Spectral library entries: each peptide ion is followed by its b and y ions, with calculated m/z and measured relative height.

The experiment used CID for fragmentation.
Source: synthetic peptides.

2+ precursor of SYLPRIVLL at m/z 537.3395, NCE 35
245.186 25 y2
251.103 45 b2
344.254 2 y3
355.750 1 y6++
364.187 38 b3
412.292 26 y7++
415.250 10 b7++
457.338 16 y4
471.792 61 b8++
617.341 2 b5
710.492 100 y6
730.425 6 b6
823.576 39 y7
829.493 48 b7
942.577 32 b8

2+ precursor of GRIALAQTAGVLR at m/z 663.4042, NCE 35
214.130 16 b2
288.203 17 y2
291.690 1 b6++
327.214 8 b3
355.719 2 b7++
387.271 6 y3
398.251 10 b4
406.243 1 b8++
408.240 1 y8++
441.761 3 b9++
444.293 16 y4
464.782 3 y9++
470.272 9 b10++
511.335 18 b5
515.330 15 y5
519.806 4 b11++
576.348 6 b12++
582.372 17 b6
616.378 38 y6
634.893 43 y12++
710.431 22 b7
744.436 44 y7
811.478 19 b8
815.473 100 y8
882.516 25 b9
928.557 52 y9
939.537 34 b10
999.595 58 y10
1038.605 58 b11
1112.679 75 y11
1151.690 64 b12

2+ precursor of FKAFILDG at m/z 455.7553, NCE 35
191.066 25 y2
276.171 18 b2
304.150 17 y3
347.208 7 b3
360.726 5 b6++
382.221 2 y7++
417.234 14 y4
418.239 100 b7++
494.276 15 b4
564.303 2 y5
607.360 27 b5
635.340 15 y6
720.444 55 b6
763.435 2 y7
835.471 2 b7

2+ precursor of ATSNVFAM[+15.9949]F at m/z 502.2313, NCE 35
166.086 14 y1
313.122 9 y2
374.167 3 b4
384.159 23 y3
473.235 69 b5
531.227 100 y4
620.304 27 b6
630.296 2 y5
691.341 6 b7
831.371 1 y7
838.376 16 b8

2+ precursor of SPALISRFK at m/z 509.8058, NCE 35
147.113 2 y1
185.092 16 b2
256.129 46 b3
294.181 8 y2
325.703 3 y5++
363.219 7 b7++
369.213 38 b4
382.245 3 y6++
417.763 34 y7++
436.753 7 b8++
450.282 11 y3
466.290 41 y8++
482.297 29 b5
537.314 68 y4
569.329 3 b6
650.398 100 y5
725.430 13 b7
763.482 36 y6
834.520 25 y7
872.499 12 b8

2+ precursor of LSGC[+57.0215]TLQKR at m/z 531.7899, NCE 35
175.119 10 y1
201.123 8 b2
303.214 13 y2
403.221 14 y6++
418.175 3 b4
431.272 99 y3
444.734 1 b8++
475.248 100 y8++
519.223 5 b5
544.357 12 y4
632.307 4 b6
645.404 27 y5
760.366 6 b7
805.435 2 y6
862.456 21 y7
888.461 3 b8
949.488 6 y8

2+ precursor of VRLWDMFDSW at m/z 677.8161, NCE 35
205.097 23 y1
256.177 10 b2
292.129 39 y2
369.261 5 b3
407.156 16 y3
474.742 2 b7++
532.255 4 b8++
554.225 32 y4
555.340 45 b4
575.771 30 b9++
628.282 1 y9++
670.367 20 b5
685.265 3 y5
800.292 17 y6
801.408 62 b6
948.476 75 b7
986.371 4 y7
1063.503 75 b8
1099.455 15 y8
1150.535 100 b9

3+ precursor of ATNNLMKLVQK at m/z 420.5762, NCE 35
173.092 6 b2
308.213 3 y5++
374.240 5 y3
430.275 2 y7++
487.324 7 y4
544.318 100 y9++
557.308 1 b10++
594.842 34 y10++
615.419 2 y5

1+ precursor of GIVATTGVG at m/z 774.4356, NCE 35
434.225 3 y5
442.266 4 b5
505.262 5 y6
543.314 7 b6
600.335 17 b7
604.330 3 y7
699.404 100 b8

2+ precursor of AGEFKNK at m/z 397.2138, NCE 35
129.066 29 b2
147.113 10 y1
258.108 15 b3
261.156 16 y2
268.663 3 y4++
324.161 52 b6++
333.184 25 y5++
361.695 39 y6++
389.251 100 y3
405.177 6 b4
533.272 3 b5
536.319 47 y4
647.315 25 b6
665.362 35 y5
722.383 6 y6

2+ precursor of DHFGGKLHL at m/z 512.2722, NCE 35
253.093 48 b2
269.161 8 y2
312.695 3 y6++
378.195 1 b7++
382.245 13 y3
400.162 26 b3
446.725 76 b8++
454.759 100 y8++
457.183 8 b4
567.361 4 y5
624.383 30 y6
642.299 4 b6
755.383 3 b7
771.451 52 y7
892.442 4 b8

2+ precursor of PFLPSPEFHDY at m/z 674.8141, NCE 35
245.128 33 b2
358.213 33 b3
434.167 3 y3
455.265 2 b4
496.211 3 y8++
526.764 3 b9++
542.297 3 b5
552.753 16 y9++
581.235 4 y4
584.277 13 b10++
768.393 3 b7
807.331 9 y6
894.363 4 y7
915.461 2 b8
991.416 100 y8
1104.500 18 y9
1251.568 1 y10

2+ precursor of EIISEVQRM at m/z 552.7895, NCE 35
243.134 23 b2
306.159 55 y2
356.218 13 b3
375.184 7 y6++
431.726 43 y7++
434.218 56 y3
443.250 4 b4
478.264 69 b8++
488.268 4 y8++
533.286 69 y4
572.293 8 b5
662.329 26 y5
671.361 12 b6
749.361 100 y6
799.420 12 b7
862.445 39 y7
955.521 9 b8

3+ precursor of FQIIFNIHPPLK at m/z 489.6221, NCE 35
227.655 3 y4++
260.197 2 y2
276.134 46 b2
296.184 3 y5++
352.726 1 y6++
357.250 2 y3
389.218 10 b3
409.748 2 y7++
454.302 100 y4
483.282 8 y8++
502.302 2 b4
507.282 20 b8++
539.824 44 y9++
591.361 6 y5
596.366 94 y10++
604.335 2 b10++
649.371 1 b5
660.877 11 b11++
704.445 1 y6
763.414 2 b6
818.488 1 y7
876.498 3 b7
965.557 3 y8